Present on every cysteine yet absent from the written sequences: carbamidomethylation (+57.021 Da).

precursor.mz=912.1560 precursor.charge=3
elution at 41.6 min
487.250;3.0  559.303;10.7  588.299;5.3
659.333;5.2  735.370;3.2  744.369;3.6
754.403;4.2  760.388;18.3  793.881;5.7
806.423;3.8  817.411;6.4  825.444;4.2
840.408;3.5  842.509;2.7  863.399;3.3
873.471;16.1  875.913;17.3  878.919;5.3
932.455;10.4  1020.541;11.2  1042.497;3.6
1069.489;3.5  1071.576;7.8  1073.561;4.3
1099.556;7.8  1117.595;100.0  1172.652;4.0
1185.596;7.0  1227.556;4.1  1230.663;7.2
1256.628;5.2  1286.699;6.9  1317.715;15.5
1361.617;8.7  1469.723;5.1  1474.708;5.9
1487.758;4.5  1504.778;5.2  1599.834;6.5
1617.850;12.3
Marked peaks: 487.250 (y5), 588.299 (y6), 659.333 (y7), 760.388 (y8), 873.471 (y9), 1020.541 (y10), 1117.595 (y11), 559.303 (y11^2), 1230.663 (y12), 1317.715 (y13), 842.509 (b8), 1172.652 (b11), 1286.699 (b12), 1504.778 (b14), 1617.850 (b15), 1487.758 (b14-NH3), 744.369 (b14-NH3^2), 1599.834 (b15-H2O)
Possible identities:
1) AKIELSSLTQTNMSLPFITATADGPK (good)
Elemental formula: C120H200N30O40S; Precursor mass error: +7.4 ppm; Bonds covered: 12 of 25

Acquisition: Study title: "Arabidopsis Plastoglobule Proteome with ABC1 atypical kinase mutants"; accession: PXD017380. The sample was taken from Arabidopsis thaliana. Sample conditions: strain: Col-0; time: 2.5 weeks growth; medium: soil, 16 hour photoperiod. Enzyme used for proteolysis: trypsin. Mass spectrometer: Q Exactive.